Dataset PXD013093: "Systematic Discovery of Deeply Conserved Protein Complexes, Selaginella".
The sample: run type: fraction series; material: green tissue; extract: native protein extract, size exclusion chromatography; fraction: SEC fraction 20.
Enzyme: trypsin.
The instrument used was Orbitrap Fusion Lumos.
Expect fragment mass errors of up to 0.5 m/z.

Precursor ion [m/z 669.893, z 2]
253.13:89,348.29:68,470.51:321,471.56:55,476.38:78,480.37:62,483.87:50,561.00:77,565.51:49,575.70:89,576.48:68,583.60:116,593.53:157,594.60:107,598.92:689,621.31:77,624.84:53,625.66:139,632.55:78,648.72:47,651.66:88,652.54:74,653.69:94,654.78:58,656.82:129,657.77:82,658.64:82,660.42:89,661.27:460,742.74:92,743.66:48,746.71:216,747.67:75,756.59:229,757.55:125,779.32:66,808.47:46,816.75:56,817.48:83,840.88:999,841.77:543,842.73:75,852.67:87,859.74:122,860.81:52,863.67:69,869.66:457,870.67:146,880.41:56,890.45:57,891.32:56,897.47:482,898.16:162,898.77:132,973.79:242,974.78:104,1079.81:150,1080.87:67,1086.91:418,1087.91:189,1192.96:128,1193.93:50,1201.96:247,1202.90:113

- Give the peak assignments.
  348.29 is b3-H2O, 470.51 is y4, 471.56 is y4 iso1, 480.37 is b4, 565.51 is a5, 583.60 is y5, 593.53 is b5, 661.27 is precursor-H2O++, 746.71 is y6, 747.67 is y6 iso1, 756.59 is b6, 757.55 is b6 iso1, 852.67 is b7-NH3, 859.74 is y7, 860.81 is y7 iso1, 869.66 is b7, 870.67 is b7 iso1, 973.79 is y8, 974.78 is y8 iso1, 1079.81 is b9, 1080.87 is b9 iso1, 1086.91 is y9, 1087.91 is y9 iso1, 1192.96 is b10, 1193.93 is b10 iso1, 1201.96 is y10, 1202.90 is y10 iso1

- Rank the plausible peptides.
  HDLNLYLPLLK
Posterior probability: 99%

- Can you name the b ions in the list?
  b4, b5, b6, b7, b9 and b10.

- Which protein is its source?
  Enoyl reductase (ER) domain-containing protein (SELMODRAFT_268735, D8SJJ0), residues 254 to 264 (other genes whose proteins hold it: 3).

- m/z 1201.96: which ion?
  That peak, m/z 1201.96, is y10: the last 10 residues (DLNLYLPLLK), charge 1+.